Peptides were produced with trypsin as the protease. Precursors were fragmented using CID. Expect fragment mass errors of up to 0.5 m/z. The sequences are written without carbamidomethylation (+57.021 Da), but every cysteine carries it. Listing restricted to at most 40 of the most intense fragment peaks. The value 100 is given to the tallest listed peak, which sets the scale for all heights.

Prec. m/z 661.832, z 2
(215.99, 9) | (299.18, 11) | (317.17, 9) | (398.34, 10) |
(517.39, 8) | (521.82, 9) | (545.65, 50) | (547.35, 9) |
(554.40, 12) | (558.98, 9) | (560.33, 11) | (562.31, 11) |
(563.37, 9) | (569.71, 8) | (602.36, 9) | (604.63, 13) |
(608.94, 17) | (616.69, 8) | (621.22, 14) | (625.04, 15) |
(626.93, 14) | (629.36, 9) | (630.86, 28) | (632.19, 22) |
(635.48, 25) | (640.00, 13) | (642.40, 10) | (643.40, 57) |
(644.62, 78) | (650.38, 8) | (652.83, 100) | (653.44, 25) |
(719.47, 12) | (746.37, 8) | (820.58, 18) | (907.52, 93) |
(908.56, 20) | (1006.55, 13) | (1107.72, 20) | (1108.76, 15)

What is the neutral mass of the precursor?
1321.649 Da, i.e. (m/z − 1.00728) × 2.

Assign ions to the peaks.
y7 = 719.47, y8 = 820.58, y9 = 907.52, y11 = 1107.72, y11(2+) = 554.40, b2 = 215.99, y11-H2O(2+) = 545.65, b3-H2O = 299.18, b4-H2O = 398.34, b3 or y3 = 317.17, b10 or y10 = 1006.55, parent-H2O(2+) = 652.83, y9+i = 908.56, y11+i = 1108.76

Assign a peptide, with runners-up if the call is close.
TNTVSTNNSSLGK
Probability correct: 0.99

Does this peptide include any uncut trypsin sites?
No site was missed.

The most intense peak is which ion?
That peak, m/z 652.83, is parent-H2O(2+): the whole peptide after loss of water.

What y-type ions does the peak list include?
y7, y8, y9 and y11.

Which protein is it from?
FlaA locus uncharacterized protein YlxG (ylxG, P23455), residues 14 to 26.